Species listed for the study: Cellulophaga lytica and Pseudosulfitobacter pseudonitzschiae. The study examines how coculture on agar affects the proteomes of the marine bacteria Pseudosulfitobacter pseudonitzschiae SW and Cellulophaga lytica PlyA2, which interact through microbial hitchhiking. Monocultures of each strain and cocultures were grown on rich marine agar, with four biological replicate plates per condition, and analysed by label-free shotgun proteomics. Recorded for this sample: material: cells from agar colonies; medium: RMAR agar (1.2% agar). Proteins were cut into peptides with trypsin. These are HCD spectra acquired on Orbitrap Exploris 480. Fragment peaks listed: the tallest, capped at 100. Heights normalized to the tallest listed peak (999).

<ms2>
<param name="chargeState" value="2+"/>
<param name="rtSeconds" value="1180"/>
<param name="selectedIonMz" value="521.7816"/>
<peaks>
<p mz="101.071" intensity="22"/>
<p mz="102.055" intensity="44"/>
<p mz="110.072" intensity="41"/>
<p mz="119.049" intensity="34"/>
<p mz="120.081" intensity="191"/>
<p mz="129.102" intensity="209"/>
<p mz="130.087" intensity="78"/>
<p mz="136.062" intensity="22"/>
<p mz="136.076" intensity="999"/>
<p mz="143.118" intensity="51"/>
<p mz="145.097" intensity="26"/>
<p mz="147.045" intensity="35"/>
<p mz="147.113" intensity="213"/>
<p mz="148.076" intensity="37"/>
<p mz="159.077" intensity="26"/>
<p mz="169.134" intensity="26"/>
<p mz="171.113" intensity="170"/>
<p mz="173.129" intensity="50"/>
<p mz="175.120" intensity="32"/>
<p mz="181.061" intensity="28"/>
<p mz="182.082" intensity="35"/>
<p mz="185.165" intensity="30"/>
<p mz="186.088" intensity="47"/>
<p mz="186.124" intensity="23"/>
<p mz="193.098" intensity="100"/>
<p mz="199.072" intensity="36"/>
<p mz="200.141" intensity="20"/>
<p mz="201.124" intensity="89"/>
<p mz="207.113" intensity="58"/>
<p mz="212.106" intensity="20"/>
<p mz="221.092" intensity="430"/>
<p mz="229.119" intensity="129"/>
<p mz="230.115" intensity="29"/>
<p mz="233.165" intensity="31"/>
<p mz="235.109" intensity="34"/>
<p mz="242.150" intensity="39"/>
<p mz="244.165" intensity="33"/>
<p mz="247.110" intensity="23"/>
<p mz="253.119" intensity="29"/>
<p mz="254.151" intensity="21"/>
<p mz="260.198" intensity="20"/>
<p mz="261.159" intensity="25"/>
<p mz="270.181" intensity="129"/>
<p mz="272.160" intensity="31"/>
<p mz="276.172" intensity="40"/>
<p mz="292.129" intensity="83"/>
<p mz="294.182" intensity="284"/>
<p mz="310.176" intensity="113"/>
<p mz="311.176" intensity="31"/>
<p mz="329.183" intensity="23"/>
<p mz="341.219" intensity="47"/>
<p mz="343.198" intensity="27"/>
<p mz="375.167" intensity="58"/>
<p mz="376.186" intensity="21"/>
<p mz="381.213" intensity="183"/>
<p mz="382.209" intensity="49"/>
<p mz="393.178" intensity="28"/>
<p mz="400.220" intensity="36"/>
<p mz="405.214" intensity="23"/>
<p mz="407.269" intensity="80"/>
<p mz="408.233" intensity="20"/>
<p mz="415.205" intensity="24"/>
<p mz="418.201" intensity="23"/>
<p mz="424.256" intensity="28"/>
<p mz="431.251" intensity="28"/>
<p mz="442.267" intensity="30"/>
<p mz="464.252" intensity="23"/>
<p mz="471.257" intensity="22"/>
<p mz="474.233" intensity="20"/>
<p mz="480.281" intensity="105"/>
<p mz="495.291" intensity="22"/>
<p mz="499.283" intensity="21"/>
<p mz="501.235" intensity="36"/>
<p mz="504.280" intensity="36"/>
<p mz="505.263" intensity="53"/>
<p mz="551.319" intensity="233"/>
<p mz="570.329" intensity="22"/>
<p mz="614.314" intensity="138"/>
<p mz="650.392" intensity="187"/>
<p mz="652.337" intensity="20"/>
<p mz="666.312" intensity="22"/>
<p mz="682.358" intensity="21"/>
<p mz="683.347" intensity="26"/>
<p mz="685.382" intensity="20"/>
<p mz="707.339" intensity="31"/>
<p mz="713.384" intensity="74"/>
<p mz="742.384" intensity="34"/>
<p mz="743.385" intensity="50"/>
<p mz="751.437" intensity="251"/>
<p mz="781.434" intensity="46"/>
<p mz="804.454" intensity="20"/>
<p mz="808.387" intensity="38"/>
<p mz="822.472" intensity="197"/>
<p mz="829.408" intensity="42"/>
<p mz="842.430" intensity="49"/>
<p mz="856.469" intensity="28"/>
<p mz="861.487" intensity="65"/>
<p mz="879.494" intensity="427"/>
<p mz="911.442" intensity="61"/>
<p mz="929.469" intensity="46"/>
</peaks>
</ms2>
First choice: YGATVAVAYK
P(correct): 99%
Also possible: n/a
Mods: none
Molecular formula: C49H75N11O14
Share of listed intensity explained: 63%
Cleavages seen: 9 of 9
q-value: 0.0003
Organism: Cellulophaga lytica
Neutral mass: 1041.549 Da
Peak annotations:
  129.102 y1-H2O
  130.087 y1-NH3
  136.076 immonium Y
  143.118 internal VA-CO
  147.113 y1
  171.113 internal VA
  173.129 internal TV-CO
  193.098 a2
  201.124 internal TV
  207.113 internal AY-CO
  221.092 b2
  230.115 internal GAT
  235.109 internal AY
  242.150 internal AVA
  254.151 internal ATV-H2O
  270.181 internal VAV
  272.160 internal ATV
  292.129 b3
  310.176 y2
  329.183 internal GATV
  341.219 internal VAVA
  343.198 internal ATVA
  375.167 b4-H2O
  381.213 y3
  393.178 b4
  405.214 internal AVAY
  474.233 b5-H2O
  480.281 y4
  551.319 y5
  650.392 y6
  751.437 y7
  822.472 y8
  861.487 y9-H2O
  879.494 y9